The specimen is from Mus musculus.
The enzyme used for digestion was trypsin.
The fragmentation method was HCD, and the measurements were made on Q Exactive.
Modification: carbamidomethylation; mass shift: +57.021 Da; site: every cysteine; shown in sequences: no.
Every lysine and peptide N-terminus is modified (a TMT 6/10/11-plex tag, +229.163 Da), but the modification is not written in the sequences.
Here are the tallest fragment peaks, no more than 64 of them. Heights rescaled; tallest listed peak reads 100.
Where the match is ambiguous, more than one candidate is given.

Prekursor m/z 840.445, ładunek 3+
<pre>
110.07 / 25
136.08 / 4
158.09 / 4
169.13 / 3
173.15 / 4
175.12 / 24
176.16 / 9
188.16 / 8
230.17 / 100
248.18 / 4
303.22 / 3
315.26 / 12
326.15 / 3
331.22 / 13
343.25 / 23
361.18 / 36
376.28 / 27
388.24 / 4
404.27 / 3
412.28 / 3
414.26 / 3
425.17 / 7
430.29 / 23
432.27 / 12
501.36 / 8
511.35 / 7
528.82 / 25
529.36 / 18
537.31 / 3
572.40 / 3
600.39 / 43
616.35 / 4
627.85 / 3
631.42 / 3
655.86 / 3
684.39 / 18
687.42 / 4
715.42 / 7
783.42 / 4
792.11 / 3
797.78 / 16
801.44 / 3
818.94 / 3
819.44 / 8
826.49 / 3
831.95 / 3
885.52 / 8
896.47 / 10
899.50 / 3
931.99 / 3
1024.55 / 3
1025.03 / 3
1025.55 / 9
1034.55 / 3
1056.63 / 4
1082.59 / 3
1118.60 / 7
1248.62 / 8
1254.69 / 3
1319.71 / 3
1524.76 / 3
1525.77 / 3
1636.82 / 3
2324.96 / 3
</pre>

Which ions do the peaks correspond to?
whole tag = 230.17 | b_4 = 600.39 | y_1 = 376.28 | y_4(2+) = 528.82 | b_2 = 430.29 | b_1 = 343.25 | b_3 = 529.36 | a_1 = 315.26 | a_3 = 501.36 | b_3-H2O = 511.35 | imm. Y = 136.08 | y_4 = 1056.63 | b_6 = 826.49 | b_2-H2O = 412.28 | y_6-CH4SO = 1254.69 | a_4 = 572.40 | b_8-CH4SO = 1024.55

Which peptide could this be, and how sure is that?
1. LSVAPEM(+15.99)DIM(+15.99)DYCKK | confident